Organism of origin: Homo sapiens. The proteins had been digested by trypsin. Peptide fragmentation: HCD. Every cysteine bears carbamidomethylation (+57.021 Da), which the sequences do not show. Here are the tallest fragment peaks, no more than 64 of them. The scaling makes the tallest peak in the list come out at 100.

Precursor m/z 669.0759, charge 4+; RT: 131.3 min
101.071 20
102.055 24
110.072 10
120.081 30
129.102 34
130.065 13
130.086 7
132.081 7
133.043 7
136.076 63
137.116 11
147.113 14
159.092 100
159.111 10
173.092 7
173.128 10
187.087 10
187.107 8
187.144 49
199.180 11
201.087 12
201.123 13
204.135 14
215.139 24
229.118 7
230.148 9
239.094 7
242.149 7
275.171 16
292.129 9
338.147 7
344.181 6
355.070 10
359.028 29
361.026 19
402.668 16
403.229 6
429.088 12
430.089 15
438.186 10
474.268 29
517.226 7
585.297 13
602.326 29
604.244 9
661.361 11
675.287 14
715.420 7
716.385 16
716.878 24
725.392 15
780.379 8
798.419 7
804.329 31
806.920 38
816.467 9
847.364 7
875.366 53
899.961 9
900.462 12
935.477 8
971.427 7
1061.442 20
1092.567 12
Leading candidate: CSRAEAEAWYQTKFETLQAQAGK
Match confidence: confident
Modified residues: only the fixed ones
Monoisotopic mass: 2672.2653 Da
Intensity explained: 78%
Backbone bonds with an ion: 14 of 22
Protein: Keratin, type II cytoskeletal 7 (KRT7, P08729)
Species: Homo sapiens
Precursor neutral mass: 2672.274 Da
Residues the ladder does not order: C1-E5, T12-K13, F14-L17
Annotation: 101.071 -> immonium Q, 102.055 -> immonium E, 120.081 -> immonium F, 129.102 -> y1-H2O, 130.086 -> y1-NH3, 133.043 -> a1, 136.076 -> immonium Y, 147.113 -> y1, 159.092 -> immonium W, 173.092 -> AE-CO internal, 187.107 -> y2-NH3, 187.144 -> TL-CO internal, 201.087 -> AE internal, 204.135 -> y2, 215.139 -> TL internal, 230.148 -> TK internal, 242.149 -> LQ internal, 275.171 -> y3, 292.129 -> YQ internal, 338.147 -> b6++, 344.181 -> ETL internal, 402.668 -> b7++, 403.229 -> y4, 438.186 -> b8++, 474.268 -> y5, 585.297 -> y6-NH3, 602.326 -> y6, 604.244 -> b5, 661.361 -> y12++, 675.287 -> b6, 716.385 -> y13-H2O++, 716.878 -> y13-NH3++, 725.392 -> y13++, 804.329 -> b7, 806.920 -> y14++, 875.366 -> b8, 899.961 -> y15++, 900.462 -> y15++ iso1, 935.477 -> y16++, 971.427 -> b16-NH3++, 1061.442 -> b9, 1092.567 -> y10